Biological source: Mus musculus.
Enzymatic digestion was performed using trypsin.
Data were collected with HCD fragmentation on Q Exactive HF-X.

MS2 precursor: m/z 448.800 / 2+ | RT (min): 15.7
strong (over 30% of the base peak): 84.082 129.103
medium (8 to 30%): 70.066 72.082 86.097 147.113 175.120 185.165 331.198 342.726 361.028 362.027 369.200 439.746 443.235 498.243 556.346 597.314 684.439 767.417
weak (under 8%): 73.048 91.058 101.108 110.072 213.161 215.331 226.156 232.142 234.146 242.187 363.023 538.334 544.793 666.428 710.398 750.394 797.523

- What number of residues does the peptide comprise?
  Number of residues: 8.

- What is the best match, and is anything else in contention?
  #1 VLKPKPSK	0.99

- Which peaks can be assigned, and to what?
  70.066 [imm(P)], 72.082 [imm(V)], 84.082 [imm(K-NH3)], 86.097 [imm(L/I)], 101.108 [imm(K)], 129.103 [y1-H2O], 147.113 [y1], 185.165 [a2], 213.161 [b2], 234.146 [y2], 331.198 [y3], 342.726 [y6 2+], 538.334 [y5-H2O], 556.346 [y5], 666.428 [y6-H2O], 684.439 [y6], 797.523 [y7]
Looks chimeric with: KGLVEHGR/2 at m/z 448.26, with 175.120 [y1], 232.142 [y2], 369.200 [y3], 498.243 [y4], 597.314 [y5], 710.398 [y6], 767.417 [y7]